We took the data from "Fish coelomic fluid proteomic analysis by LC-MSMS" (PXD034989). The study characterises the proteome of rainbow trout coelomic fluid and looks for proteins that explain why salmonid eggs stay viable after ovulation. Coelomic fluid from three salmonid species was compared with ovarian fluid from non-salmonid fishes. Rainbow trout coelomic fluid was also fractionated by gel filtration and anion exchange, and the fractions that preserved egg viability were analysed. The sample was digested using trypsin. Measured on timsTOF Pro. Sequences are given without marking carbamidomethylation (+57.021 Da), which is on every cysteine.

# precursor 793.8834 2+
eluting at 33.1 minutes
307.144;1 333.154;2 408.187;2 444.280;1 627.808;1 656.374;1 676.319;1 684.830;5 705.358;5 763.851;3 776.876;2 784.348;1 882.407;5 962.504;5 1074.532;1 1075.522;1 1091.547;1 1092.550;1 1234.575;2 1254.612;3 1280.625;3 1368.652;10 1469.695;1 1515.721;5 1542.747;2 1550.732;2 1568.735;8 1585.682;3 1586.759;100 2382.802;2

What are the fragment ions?
m/z 307.144: y2+ +CK
m/z 408.187: y3+ +T
m/z 705.358: y6+ +PSI
m/z 962.504: y8+ +TR
m/z 1091.547: y9+ +E
m/z 1254.612: y10+ +Y
m/z 627.808: y10++
m/z 1368.652: y11+ +N
m/z 684.830: y11++
m/z 1515.721: y12+ +F
m/z 333.154: b3+ +AFN
m/z 882.407: b7+
m/z 1280.625: b11+
m/z 1074.532: y9-NH3+
m/z 676.319: y11-NH3++
m/z 1586.759: prec+
m/z 1092.550: y9+ iso1

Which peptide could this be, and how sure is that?
1. AFNYETRPSITCK, high, 98%

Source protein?
Hepatocyte growth factor-like protein isoform X1 (LOC106566001, A0A1S3LE48, Salmo salar), residues 68 to 80 (shared; other genes: 1).